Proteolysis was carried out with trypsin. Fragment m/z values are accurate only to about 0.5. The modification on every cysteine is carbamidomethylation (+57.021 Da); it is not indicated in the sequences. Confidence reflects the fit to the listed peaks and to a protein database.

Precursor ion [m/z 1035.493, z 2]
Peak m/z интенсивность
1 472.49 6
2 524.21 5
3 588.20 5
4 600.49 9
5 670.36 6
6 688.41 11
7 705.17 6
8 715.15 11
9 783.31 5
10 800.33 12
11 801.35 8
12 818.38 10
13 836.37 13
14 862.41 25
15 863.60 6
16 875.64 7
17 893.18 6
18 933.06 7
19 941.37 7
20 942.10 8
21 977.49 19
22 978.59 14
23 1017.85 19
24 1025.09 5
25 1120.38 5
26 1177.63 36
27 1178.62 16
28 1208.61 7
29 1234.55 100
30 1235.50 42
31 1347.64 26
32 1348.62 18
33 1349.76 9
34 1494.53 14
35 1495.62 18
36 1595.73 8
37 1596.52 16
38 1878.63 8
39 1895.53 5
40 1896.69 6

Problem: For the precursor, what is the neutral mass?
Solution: A neutral mass of 2068.971 Da follows from (m/z − 1.00728) × 2.

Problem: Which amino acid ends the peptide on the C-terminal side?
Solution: Arginine, i.e. R.

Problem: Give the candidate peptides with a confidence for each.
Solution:
- STNGDTFLGGE[Methyl]DFDQALLR | fairly high

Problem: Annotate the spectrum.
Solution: y5 600.49, y7 862.41, y8 977.49, y9 1120.38, y10 1177.63, y11 1234.55, y12 1347.64, y13 1494.53, y14 1595.73, y17 2+ 941.37, b8 836.37, b12 1208.61, b7-H2O 705.17, b8-H2O 818.38, y7 iso1 863.60, y8 iso1 978.59, y10 iso1 1178.62, y11 iso1 1235.50, y12 iso1 1348.62

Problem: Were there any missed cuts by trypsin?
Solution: Count: 0.